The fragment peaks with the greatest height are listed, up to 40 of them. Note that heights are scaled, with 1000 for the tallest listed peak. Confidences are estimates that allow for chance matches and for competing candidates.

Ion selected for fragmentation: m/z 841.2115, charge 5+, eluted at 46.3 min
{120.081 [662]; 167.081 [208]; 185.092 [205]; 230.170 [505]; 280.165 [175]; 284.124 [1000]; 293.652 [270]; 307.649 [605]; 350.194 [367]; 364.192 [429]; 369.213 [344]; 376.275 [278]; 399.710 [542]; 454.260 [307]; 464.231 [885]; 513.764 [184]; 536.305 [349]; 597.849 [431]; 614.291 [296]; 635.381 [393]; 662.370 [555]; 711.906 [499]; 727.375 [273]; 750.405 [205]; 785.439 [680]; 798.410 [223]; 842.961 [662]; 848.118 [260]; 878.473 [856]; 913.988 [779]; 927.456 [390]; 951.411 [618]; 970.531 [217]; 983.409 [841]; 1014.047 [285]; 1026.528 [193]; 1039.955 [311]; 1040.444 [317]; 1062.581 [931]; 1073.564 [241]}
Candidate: (+229.16)-SHC(+57.02)IAEVENDEM(+15.99)PADLPSLAADFVESK(+229.16)DVC(+57.02)K(+229.16), carrying a sodium ion in place of a proton (+21.982 Da) at an undetermined site
Confidence in the match: 0.75
Close rivals: (+229.16)-SHC(+57.02)IAEVENDEMP(+15.99)ADLPSLAADFVESK(+229.16)DVC(+57.02)K(+229.16) plus a sodium ion in place of a proton (+21.982 Da), site not determined (confidence 0.15)
Positional isomers that this scan does not fully resolve.
Taxon: Homo sapiens; Observed mass: 4201.021 Da
Fragment assignments for the leading candidate: 120.081 imm(F), 167.081 int(PS-H2O), 185.092 int(PS), 230.170 cleaved tag, 307.649 b3^2+, 364.192 b4^2+, 369.213 int(PSLA), 376.275 y1, 399.710 b5^2+, 454.260 b2, 464.231 b6^2+, 513.764 b7^2+, 536.305 y2, 597.849 y6^2+, 614.291 b3, 635.381 y3, 662.370 y7^2+, 711.906 y8^2+, 727.375 b4, 750.405 y4, 785.439 y9^2+, 798.410 b5, 842.961 y10^2+, 848.118 y19^3+, 878.473 y11^2+, 913.988 y12^2+, 927.456 b6, 970.531 y13^2+, 983.409 b15^2+, 1014.047 y14^2+, 1026.528 b7, 1039.955 b16^2+, 1062.581 y15^2+

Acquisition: Species sampled: Homo sapiens. The digest was prepared with trypsin. Setup: Orbitrap Exploris 480, HCD.